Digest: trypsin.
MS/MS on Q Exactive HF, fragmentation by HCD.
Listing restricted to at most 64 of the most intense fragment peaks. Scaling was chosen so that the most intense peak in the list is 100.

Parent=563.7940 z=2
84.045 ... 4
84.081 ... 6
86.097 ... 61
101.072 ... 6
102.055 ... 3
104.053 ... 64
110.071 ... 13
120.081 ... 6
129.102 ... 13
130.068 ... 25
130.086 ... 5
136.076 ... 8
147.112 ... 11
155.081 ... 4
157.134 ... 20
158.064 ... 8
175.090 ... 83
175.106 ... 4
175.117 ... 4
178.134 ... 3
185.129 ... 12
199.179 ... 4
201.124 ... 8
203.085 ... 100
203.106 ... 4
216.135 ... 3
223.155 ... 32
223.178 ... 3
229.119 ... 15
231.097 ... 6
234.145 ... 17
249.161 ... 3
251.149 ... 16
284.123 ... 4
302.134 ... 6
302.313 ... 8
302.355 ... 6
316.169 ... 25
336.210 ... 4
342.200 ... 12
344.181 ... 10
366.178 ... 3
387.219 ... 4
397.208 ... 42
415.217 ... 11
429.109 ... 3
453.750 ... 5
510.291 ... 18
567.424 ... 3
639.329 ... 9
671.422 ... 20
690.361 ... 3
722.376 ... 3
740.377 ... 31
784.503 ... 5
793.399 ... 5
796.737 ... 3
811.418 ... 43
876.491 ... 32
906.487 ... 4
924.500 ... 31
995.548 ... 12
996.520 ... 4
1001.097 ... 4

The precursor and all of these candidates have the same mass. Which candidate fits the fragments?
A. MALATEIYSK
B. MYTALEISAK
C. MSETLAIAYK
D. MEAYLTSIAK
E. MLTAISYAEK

MALATEIYSK (A).

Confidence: confident, 99%
Peak annotations:
84.045 → immonium E-H2O
84.081 → immonium K-NH3
86.097 → immonium L/I
102.055 → immonium E
104.053 → immonium M
129.102 → y_1-H2O
130.086 → y_1-NH3
136.076 → immonium Y
147.112 → y_1
157.134 → int AL-CO
175.090 → a_2
185.129 → int AL
203.085 → b_2
216.135 → y_2-H2O
231.097 → int TE
234.145 → y_2
284.123 → int ATE-H2O
302.134 → int ATE
316.169 → b_3
344.181 → int TEI
397.208 → y_3
415.217 → int LATE
453.750 → y_8-H2O 2+
510.291 → y_4
639.329 → y_5
722.376 → y_6-H2O
740.377 → y_6
811.418 → y_7
906.487 → y_8-H2O
924.500 → y_8